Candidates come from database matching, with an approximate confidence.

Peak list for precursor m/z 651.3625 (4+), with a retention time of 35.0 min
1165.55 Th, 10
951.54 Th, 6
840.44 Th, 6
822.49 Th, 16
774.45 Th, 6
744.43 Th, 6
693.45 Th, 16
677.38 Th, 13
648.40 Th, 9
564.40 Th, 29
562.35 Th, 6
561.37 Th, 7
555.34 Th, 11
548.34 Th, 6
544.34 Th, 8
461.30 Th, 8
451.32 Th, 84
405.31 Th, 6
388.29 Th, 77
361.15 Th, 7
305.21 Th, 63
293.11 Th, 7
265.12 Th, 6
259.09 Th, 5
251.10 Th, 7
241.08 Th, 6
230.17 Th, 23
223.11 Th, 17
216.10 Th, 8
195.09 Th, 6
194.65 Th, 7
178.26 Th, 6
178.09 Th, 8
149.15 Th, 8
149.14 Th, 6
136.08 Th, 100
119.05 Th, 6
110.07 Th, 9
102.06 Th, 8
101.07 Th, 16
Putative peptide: YSEK[TMTpro]EDK[TMTpro]YEEEIK[TMTpro]
Conf.: 90%
Elemental formula: C98[13C]21H187N19[15N]6O38; Intensity explained: 62%; Precursor neutral mass: 2601.421 Da
Identified fragments: 102.06 is imm. E; 136.08 is imm. Y; 223.11 is a2+; 241.08 is internal EE-H2O; 251.10 is b2+; 259.09 is internal EE; 265.12 is internal YE-CO; 293.11 is internal YE; 305.21 is cleaved tag; 451.32 is y1+; 544.34 is internal EK[TMTpro]-H2O; 548.34 is internal DK[TMTpro]; 562.35 is internal EK[TMTpro]; 564.40 is y2+; 677.38 is internal K[TMTpro]ED; 693.45 is y3+; 822.49 is y4+; 840.44 is internal EDK[TMTpro]Y; 951.54 is y5+

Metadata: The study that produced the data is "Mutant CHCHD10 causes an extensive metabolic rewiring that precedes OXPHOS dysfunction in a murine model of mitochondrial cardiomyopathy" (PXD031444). Source species: Mus musculus. Recorded for this sample: material: heart. The protease used was trypsin. These are HCD spectra acquired on Orbitrap Fusion Lumos.